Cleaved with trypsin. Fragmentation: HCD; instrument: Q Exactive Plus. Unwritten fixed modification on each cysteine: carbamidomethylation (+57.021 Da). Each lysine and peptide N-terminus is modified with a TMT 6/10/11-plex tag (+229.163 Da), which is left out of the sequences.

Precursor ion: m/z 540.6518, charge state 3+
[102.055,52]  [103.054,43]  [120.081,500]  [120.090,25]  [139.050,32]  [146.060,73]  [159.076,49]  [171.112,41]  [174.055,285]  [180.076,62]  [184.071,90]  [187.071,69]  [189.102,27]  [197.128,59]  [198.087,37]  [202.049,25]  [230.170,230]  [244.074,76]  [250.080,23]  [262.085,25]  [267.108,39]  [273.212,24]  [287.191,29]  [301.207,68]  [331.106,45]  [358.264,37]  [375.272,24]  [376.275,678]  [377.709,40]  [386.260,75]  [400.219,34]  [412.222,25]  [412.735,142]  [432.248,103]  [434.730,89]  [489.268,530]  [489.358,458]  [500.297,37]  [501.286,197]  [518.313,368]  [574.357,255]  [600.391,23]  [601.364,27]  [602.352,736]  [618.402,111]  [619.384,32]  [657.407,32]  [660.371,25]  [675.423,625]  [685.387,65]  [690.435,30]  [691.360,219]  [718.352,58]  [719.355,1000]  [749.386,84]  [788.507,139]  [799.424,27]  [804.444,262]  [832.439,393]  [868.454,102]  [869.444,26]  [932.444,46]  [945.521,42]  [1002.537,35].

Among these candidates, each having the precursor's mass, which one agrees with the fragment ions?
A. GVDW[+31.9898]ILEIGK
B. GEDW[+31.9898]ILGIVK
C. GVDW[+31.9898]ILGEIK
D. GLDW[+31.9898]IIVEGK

C, that is, GVDW[+31.9898]ILGEIK. Compare the matched b and y ions: 9 for A, 2 for B, 12 for C and 2 for D.

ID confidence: highly likely
What each peak is:
102.055	imm E
159.076	int GE-CO
171.112	int LG
187.071	int GE
230.170	cleaved tag
287.191	b1
358.264	a2
376.275	y1
386.260	b2
489.358	y2
501.286	b3
600.391	y3-H2O
618.402	y3
657.407	y4-H2O
675.423	y4
691.360	a4
719.355	b4
788.507	y5
804.444	a5
832.439	b5
945.521	b6
1002.537	b7